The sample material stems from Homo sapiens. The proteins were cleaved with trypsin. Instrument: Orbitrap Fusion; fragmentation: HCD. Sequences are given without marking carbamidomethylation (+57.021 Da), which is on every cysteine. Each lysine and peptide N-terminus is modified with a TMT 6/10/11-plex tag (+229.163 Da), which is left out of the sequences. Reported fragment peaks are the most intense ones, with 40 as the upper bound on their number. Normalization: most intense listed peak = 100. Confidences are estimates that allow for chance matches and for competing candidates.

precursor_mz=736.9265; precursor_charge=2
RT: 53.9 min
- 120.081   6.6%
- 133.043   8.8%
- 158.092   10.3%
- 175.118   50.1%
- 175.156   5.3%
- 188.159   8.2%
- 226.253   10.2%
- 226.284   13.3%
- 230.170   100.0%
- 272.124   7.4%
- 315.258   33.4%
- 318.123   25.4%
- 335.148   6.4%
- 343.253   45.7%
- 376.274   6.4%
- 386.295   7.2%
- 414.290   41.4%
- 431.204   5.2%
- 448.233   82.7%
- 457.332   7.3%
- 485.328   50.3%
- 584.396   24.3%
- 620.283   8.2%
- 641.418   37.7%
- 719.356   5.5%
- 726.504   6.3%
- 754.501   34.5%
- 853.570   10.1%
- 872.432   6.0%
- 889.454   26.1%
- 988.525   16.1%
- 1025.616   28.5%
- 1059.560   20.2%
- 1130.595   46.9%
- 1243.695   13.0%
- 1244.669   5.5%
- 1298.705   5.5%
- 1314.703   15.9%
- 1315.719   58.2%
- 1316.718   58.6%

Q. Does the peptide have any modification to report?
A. No.

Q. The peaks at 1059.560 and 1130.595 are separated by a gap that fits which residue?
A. The residue mass of alanine (A) is 71.037, which matches the gap of 71.035.

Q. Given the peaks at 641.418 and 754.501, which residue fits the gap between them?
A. They sit 113.083 apart, and that matches leucine or isoleucine (L/I) (residue mass 113.084).

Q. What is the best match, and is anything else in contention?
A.
* LAAVGLVGDLCR (prob. 99%)

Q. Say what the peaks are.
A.
| m/z | ion |
|---|---|
| 230.170 | whole tag |
| 448.233 | y3+ |
| 485.328 | b3+ |
| 175.118 | y1+ |
| 1130.595 | y11+ |
| 343.253 | b1+ |
| 414.290 | b2+ |
| 641.418 | b5+ |
| 754.501 | b6+ |
| 315.258 | a1+ |
| 1025.616 | b9+ |
| 889.454 | y8+ |
| 318.123 | y2-NH3+ |
| 584.396 | b4+ |
| 1059.560 | y10+ |
| 988.525 | y9+ |
| 158.092 | y1-NH3+ |
| 853.570 | b7+ |
| 133.043 | Imm-C(cam) |
| 620.283 | y5+ |
| 272.124 | int VGD |
| 457.332 | a3+ |
| 386.295 | a2+ |
| 335.148 | y2+ |
| 726.504 | a6+ |
| 872.432 | y8-NH3+ |
| 719.356 | y6+ |
| 431.204 | y3-NH3+ |

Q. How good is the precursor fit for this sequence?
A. The deviation from the calculated m/z of 736.9265 is 0.0 ppm.